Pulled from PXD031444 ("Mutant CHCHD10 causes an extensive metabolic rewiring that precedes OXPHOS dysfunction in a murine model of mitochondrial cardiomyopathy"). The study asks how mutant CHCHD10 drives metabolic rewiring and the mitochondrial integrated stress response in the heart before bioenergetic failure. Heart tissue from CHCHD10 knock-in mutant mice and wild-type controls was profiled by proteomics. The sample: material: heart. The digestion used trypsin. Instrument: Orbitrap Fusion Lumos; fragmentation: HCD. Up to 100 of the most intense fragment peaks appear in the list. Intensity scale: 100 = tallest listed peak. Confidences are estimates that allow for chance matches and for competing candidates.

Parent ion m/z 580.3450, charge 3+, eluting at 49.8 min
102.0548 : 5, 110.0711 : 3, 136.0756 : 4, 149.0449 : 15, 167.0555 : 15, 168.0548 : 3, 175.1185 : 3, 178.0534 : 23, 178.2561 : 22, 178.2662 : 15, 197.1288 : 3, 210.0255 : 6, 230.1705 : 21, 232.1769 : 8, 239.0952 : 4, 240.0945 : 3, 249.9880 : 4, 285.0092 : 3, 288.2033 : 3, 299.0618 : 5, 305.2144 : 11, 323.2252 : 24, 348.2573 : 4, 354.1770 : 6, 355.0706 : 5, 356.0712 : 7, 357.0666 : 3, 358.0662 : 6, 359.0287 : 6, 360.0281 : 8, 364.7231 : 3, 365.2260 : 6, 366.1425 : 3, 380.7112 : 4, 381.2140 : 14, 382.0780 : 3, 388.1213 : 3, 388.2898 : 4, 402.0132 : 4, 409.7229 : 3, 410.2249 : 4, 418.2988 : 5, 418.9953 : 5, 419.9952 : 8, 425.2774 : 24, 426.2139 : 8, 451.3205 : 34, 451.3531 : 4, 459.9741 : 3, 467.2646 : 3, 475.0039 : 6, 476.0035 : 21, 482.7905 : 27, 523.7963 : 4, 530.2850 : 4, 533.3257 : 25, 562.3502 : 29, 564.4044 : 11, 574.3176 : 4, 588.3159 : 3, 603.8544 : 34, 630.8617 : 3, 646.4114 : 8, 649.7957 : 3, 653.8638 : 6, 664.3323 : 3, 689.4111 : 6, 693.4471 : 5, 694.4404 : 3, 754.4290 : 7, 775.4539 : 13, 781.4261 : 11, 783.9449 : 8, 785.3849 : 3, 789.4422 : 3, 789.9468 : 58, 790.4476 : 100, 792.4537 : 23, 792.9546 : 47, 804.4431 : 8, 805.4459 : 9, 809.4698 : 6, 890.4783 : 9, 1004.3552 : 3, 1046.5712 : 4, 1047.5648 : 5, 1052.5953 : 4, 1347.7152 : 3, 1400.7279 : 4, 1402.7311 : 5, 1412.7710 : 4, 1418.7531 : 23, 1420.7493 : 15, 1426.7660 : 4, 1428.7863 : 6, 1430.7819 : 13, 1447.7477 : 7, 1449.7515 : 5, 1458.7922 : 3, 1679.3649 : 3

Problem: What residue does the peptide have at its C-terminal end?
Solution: Lysine [K].

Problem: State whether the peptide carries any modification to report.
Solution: Yes, it bears a TMTpro tag on the N-terminus and a TMTpro tag on K9.

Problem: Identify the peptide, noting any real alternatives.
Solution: [TMTpro]-LDIEDREIK[TMTpro]
How sure: 99%

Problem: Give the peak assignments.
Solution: 603.8544 is y7++ | 451.3205 is y1 | 482.7905 is y5++ | 533.3257 is b2 | 425.2774 is y4++ | 775.4539 is b4 | 305.2144 is intact tag | 564.4044 is y2 | 890.4783 is b5 | 646.4114 is b3 | 693.4471 is y3 | 418.2988 is b1 | 102.0548 is imm(E) | 1046.5712 is b6 | 523.7963 is b6++ | 588.3159 is b7++